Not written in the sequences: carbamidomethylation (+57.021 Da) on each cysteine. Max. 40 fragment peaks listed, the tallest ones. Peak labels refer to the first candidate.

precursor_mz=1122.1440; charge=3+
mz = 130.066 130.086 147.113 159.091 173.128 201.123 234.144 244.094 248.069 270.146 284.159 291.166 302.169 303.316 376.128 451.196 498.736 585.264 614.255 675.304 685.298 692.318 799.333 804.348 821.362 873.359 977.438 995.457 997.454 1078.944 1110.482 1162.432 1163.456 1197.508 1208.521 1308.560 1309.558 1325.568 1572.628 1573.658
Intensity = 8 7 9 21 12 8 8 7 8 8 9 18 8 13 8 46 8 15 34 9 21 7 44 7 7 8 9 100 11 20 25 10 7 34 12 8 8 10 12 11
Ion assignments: 147.113 y1+, 234.144 y2+, 291.166 y3+, 451.196 y4+, 614.255 y5+, 685.298 y6+, 799.333 y7+, 995.457 y9+, 1110.482 y10+, 1197.508 y11+, 1325.568 y12+, 1572.628 y14+, 1078.944 y19++, 201.123 b2+, 302.169 b3+, 692.318 b6+, 821.362 b7+, 1208.521 b10+, 130.086 y1-NH3+, 977.438 y9-H2O+, 1308.560 y12-NH3+, 1573.658 y27-H2O++, 284.159 b3-H2O+, 675.304 b6-NH3+, 804.348 b7-NH3+, 173.128 a2+, 248.069 int(SC), 376.128 int(SCQ), 585.264 int(PATWE), 159.091 Imm-W, 1309.558 y12-NH3+ iso1
Top candidate: SLTFNEESWNPATWESCQSDPVNAYCGSK - confident
Formula: C144H206N38O52S2
Intensity explained: 87%
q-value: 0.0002

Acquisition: Digestion protease: trypsin. Acquired with HCD fragmentation.